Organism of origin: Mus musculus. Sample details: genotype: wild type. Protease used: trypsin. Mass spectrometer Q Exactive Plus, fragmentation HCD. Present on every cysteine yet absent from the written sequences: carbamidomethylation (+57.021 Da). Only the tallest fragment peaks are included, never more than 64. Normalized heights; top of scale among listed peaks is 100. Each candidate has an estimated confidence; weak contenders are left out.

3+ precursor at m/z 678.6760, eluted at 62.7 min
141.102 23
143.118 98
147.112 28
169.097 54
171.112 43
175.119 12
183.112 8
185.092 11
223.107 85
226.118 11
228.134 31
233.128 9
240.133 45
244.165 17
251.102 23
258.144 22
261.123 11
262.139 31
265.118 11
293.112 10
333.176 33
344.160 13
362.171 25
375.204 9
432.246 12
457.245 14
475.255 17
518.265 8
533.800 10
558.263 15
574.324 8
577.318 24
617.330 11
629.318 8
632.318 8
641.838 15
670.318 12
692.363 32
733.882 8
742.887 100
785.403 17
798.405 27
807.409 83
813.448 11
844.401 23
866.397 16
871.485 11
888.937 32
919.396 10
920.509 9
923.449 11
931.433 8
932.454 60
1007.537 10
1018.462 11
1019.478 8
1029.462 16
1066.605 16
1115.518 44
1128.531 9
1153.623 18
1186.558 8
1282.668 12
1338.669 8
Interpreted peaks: 147.112 y1, 262.139 y2, 333.176 y3, 432.246 y4, 617.330 y6, 813.448 y8, 1066.605 y10, 533.800 y10^2, 1153.623 y11, 577.318 y11^2, 1282.668 y12, 641.838 y12^2, 692.363 y13^2, 742.887 y14^2, 807.409 y15^2, 888.937 y16^2, 932.454 y17^2, 171.112 b2, 258.144 b3, 733.882 y14-18^2, 798.405 y15-18^2, 923.449 y17-18^2, 240.133 b3-18, 143.118 a2, 185.092 internal SP, 223.107 internal SY-28, 228.134 internal QV, 251.102 internal SY, 265.118 internal YE-28, 293.112 internal YE
Best hit: GLSYETTESPRPVGQVADK
Match probability: 99%
Next best: -
Modified residues: none
Calculated monoisotopic mass: 2033.0065 Da
Matched intensity: 66%
Cleavages seen: 14 of 18
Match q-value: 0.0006
Protein's organism: Mus musculus
Observed mass: 2033.006 Da
Stretches of unproven order: G1-L2, P10-R11, P12-V13, G14-Q15